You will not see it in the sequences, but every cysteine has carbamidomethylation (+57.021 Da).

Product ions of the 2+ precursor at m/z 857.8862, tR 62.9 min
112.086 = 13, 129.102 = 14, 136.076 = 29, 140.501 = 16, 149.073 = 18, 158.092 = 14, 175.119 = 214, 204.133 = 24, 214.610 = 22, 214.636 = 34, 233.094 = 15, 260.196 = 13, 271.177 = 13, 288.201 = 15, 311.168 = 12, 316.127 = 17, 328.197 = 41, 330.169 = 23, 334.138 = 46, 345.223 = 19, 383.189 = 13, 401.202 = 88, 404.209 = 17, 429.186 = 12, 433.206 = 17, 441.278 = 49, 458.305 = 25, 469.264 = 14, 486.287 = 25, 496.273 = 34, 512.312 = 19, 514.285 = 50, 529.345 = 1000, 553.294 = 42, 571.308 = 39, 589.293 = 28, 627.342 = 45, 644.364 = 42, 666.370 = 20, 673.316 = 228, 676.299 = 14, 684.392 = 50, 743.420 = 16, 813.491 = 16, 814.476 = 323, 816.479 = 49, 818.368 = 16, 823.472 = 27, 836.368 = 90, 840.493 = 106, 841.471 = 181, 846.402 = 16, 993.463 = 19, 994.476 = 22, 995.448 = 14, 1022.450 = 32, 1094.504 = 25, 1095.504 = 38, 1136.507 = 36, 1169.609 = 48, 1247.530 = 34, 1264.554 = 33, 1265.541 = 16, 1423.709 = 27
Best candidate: YSTVQNWYPGDAEGK (near certain)
Mods: none
Error: -3.3 ppm
Intensity explained: 18%
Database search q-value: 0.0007
Observed mass: 1713.758 Da
Stretches of unproven order: Y1-V4, P9-D11, A12-E13, G14-K15
Assigned peaks:
* 204.13 = y2
* 404.21 = y4
* 673.32 = y7
* 836.37 = y8
* 1022.45 = y9
* 1136.51 = y10
* 1264.55 = y11
* 129.10 = y1-H2O
* 818.37 = y8-H2O
* 1247.53 = y11-NH3
* 233.09 = b2-H2O
* 334.14 = b3-H2O
* 433.21 = b4-H2O
* 676.30 = b6-NH3
* 136.08 = immonium Y

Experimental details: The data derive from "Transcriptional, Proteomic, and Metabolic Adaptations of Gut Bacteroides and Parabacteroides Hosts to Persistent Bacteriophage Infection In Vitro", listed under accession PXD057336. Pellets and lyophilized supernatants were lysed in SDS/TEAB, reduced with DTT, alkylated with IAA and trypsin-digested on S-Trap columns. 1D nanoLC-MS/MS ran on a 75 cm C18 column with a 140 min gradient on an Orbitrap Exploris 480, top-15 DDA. Proteolysis was carried out with trypsin. Instrument used: Orbitrap Exploris 480. Fragmentation used: HCD.